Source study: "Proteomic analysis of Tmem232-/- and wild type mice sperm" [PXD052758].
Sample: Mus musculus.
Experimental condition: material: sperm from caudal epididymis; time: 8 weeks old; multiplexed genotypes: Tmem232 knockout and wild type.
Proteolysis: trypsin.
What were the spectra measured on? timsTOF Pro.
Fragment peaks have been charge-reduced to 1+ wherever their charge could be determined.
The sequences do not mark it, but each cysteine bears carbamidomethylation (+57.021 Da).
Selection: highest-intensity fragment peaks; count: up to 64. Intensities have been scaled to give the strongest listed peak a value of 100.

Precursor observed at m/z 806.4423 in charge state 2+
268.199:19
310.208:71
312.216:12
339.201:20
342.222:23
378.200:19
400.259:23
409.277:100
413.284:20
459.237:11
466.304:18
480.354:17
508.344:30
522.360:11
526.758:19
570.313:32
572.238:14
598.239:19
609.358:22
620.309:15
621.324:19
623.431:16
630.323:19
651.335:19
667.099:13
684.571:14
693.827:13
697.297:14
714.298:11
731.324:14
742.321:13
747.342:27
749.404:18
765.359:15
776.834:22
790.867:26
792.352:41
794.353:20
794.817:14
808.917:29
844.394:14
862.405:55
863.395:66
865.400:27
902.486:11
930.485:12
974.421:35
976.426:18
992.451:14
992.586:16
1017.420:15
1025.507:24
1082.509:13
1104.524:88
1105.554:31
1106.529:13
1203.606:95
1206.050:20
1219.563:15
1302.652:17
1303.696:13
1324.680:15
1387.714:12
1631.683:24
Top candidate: PVLVVIQAGDDNLMK [fairly high]
Modifications: none
Molecular formula: C71H122N18O22S
Theoretical neutral mass: 1610.8702 Da
Precursor mass error: -0.1 ppm
Neutral mass: 1610.870 Da
Residues whose order the peaks leave open: P1-L3, I6-Q7, G9-D10, D11-K15
Fragment matches: 310.21 -> b3; 409.28 -> b4; 480.35 -> a5; 508.34 -> b5; 620.31 -> y5; 749.40 -> y14-NH3(2+); 792.35 -> y7; 863.40 -> y8; 974.42 -> y9-NH3; 992.59 -> b10; 1104.52 -> y10; 1203.61 -> y11; 1302.65 -> y12